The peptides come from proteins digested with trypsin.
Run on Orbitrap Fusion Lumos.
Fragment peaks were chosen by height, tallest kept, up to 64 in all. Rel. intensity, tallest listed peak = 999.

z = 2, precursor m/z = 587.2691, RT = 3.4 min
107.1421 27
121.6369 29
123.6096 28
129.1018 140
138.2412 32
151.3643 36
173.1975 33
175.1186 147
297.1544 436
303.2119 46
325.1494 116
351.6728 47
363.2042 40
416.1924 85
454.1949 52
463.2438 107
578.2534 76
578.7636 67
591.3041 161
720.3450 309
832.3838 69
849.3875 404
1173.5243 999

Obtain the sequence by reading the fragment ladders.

The precursor ion at m/z 587.2691 carries charge 2+, so its neutral mass is 1172.524 Da.

y ions: C-terminus first, starting mass water plus a proton (19.018):
y1 175.1186: +156.1008 = R
y2 303.2119: +128.0933 = K
y3 463.2438: +160.0319 = C(+57.02)
y4 591.3041: +128.0603 = Q
y5 720.3450: +129.0409 = E
y6 849.3875: +129.0425 = E
What is left from the last y ion to MH+: 324.14 = an open gap

b series from the N-terminal end, starting value H+ (1.007):
b ion 325.1494: +324.1421 = an open gap
b ion 454.1949: +129.0455 = E

So far the sequence reads [324.1421 Da]EEQC[Carbamidomethyl]KR, with masses in place of the unread parts.

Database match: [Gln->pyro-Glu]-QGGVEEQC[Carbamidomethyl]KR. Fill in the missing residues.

[Gln->pyro-Glu]-QGGV accounts for the 324.1421 gap (calc. 324.143).
Total: 1172.524 Da calculated, 1172.524 Da from the precursor.

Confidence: very strong, 99%
What each peak is: 175.1186 -> y1, 297.1544 -> a4, 303.2119 -> y2, 325.1494 -> b4, 351.6728 -> y5-H2O^2+, 416.1924 -> y6-H2O^2+, 454.1949 -> b5, 463.2438 -> y3, 591.3041 -> y4, 720.3450 -> y5, 849.3875 -> y6, 1173.5243 -> precursor